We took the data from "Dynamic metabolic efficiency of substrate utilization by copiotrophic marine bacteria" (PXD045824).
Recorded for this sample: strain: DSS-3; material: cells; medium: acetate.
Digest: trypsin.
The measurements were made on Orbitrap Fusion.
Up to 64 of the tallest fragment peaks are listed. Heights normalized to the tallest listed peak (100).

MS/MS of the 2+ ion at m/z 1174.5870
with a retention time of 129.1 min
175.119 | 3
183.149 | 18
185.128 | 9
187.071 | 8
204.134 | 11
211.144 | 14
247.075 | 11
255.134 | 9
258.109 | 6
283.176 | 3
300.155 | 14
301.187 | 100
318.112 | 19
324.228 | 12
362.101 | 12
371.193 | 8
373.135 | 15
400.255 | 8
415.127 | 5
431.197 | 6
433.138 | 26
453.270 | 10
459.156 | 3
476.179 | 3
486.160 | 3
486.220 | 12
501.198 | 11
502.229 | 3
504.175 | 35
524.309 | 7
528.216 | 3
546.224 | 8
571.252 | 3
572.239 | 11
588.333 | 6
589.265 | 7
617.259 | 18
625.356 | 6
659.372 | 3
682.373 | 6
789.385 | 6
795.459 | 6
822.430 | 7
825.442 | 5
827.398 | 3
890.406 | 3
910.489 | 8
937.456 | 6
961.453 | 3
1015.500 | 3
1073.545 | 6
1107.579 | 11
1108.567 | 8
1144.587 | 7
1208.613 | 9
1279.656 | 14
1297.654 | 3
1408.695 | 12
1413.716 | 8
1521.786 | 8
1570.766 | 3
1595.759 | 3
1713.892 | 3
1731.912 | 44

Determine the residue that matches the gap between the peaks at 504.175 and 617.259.
The separation is 113.084, consistent with leucine or isoleucine (L/I) at residue mass 113.084.

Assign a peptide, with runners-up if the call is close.
ADMDALPIIEATGLDYASTVPGK (99%)

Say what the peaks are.
183.15 -> internal LP-CO; 185.13 -> internal AL; 187.07 -> b2; 204.13 -> y2; 211.14 -> internal LP; 247.08 -> internal DM; 283.18 -> y3-H2O; 300.16 -> internal DAL; 301.19 -> y3; 318.11 -> b3; 324.23 -> internal LPI; 362.10 -> internal DMD; 400.26 -> y4; 415.13 -> b4-H2O; 431.20 -> internal MDAL; 433.14 -> b4; 453.27 -> internal PIIE; 476.18 -> a5; 486.16 -> b5-H2O; 504.18 -> b5; 524.31 -> internal PIIEA; 588.33 -> y6; 589.27 -> a6; 617.26 -> b6; 625.36 -> internal PIIEAT; 659.37 -> y7; 822.43 -> y8; 827.40 -> b8; 937.46 -> y9; 1208.61 -> y12; 1279.66 -> y13; 1408.70 -> y14; 1521.79 -> y15; 1713.89 -> y17-H2O; 1731.91 -> y17